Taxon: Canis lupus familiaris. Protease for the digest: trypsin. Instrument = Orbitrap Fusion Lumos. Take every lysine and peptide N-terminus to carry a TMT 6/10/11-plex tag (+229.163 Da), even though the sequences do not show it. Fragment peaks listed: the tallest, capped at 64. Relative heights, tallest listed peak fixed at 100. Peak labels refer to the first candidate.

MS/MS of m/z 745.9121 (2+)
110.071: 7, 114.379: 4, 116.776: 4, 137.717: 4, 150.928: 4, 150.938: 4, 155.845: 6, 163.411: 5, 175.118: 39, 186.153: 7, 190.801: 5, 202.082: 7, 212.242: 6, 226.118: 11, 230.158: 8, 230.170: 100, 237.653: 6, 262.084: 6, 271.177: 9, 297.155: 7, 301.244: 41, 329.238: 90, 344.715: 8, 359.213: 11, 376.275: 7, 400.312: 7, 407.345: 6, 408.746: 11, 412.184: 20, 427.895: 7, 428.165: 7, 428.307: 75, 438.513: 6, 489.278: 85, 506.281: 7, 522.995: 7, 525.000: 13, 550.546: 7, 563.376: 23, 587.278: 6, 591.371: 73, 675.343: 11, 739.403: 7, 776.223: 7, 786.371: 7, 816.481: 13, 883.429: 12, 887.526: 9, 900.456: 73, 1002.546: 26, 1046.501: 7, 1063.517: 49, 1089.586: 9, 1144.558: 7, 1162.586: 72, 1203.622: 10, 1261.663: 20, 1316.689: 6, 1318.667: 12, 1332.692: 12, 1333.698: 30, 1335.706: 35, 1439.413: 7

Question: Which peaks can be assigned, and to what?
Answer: 175.118 is y1+ +R, 489.278 is y4+ +SNL, 675.343 is y6+ +AD, 900.456 is y8+ +PQ, 1063.517 is y9+ +Y, 1162.586 is y10+ +V, 329.238 is b1+ +V, 428.307 is b2+ +V, 591.371 is b3+ +Y, 816.481 is b5+ +PQ, 887.526 is b6+ +A, 1002.546 is b7+ +D, 1089.586 is b8+ +S, 1203.622 is b9+ +N, 271.177 is y2-NH3+, 587.278 is y5-NH3+, 786.371 is y7-NH3+, 883.429 is y8-NH3+, 301.244 is a1+, 400.312 is a2+, 563.376 is a3+, 202.082 is int(SN), 226.118 is int(PQ), 297.155 is int(PQA), 412.184 is int(PQAD), 230.170 is cleaved tag

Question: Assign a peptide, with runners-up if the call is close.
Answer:
#1 VVYPQADSNLR (99%)

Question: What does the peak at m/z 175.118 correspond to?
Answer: m/z 175.118 is labelled y1+, which refers to the last residue (R), charge 1+.

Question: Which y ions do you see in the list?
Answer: y1, y4, y6, y8, y9 and y10.

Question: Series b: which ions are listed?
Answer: b1, b2, b3, b5, b6, b7, b8 and b9.

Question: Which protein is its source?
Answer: Nucleoporin Nup133/Nup155-like C-terminal domain-containing protein (A0A8C0RIX8), residues 972 to 982 (shared; other genes: 3).